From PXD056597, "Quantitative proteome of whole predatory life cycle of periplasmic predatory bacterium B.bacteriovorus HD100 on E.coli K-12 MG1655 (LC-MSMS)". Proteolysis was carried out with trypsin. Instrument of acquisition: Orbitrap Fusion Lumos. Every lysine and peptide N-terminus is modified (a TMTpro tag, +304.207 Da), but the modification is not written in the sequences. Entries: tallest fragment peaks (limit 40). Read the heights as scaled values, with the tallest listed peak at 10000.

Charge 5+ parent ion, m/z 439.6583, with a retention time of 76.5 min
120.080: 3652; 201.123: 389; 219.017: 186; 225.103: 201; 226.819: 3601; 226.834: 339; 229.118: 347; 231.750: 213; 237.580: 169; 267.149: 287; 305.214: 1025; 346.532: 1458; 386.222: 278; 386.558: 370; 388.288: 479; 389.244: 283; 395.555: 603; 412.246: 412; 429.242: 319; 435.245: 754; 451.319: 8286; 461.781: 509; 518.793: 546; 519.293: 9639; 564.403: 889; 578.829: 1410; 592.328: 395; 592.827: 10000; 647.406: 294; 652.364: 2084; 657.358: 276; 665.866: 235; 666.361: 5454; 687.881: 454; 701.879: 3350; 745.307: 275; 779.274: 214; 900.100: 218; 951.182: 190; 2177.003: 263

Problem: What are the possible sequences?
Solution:
  RPQHVDFFALDLK, 0.99

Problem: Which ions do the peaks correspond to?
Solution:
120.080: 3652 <imm(F)>; 201.123: 389 <internal LD-CO>; 219.017: 186 <none>; 225.103: 201 <none>; 226.819: 3601 <none>; 226.834: 339 <none>; 229.118: 347 <internal LD>; 231.750: 213 <none>; 237.580: 169 <none>; 267.149: 287 <none>; 305.214: 1025 <cleaved tag>; 346.532: 1458 <b6^3>; 386.222: 278 <none>; 386.558: 370 <none>; 388.288: 479 <none>; 389.244: 283 <none>; 395.555: 603 <b7^3>; 412.246: 412 <b4^2>; 429.242: 319 <none>; 435.245: 754 <none>; 451.319: 8286 <y1>; 461.781: 509 <b5^2>; 518.793: 546 <none>; 519.293: 9639 <b6^2>; 564.403: 889 <y2>; 578.829: 1410 <none>; 592.328: 395 <none>; 592.827: 10000 <b7^2>; 647.406: 294 <none>; 652.364: 2084 <none>; 657.358: 276 <b8-H2O^2>; 665.866: 235 <none>; 666.361: 5454 <b8^2>; 687.881: 454 <none>; 701.879: 3350 <b9^2>; 745.307: 275 <none>; 779.274: 214 <none>; 900.100: 218 <none>; 951.182: 190 <none>; 2177.003: 263 <none>

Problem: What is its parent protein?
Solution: Large ribosomal subunit protein bL25 (rplY, Q6MJR4), residues 88 to 100.

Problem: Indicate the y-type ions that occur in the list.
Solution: y1 and y2.

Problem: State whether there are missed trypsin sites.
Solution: None were missed.

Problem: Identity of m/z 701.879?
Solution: m/z 701.879 is labelled b9^2, which refers to the first 9 residues (RPQHVDFFA), charge 2+.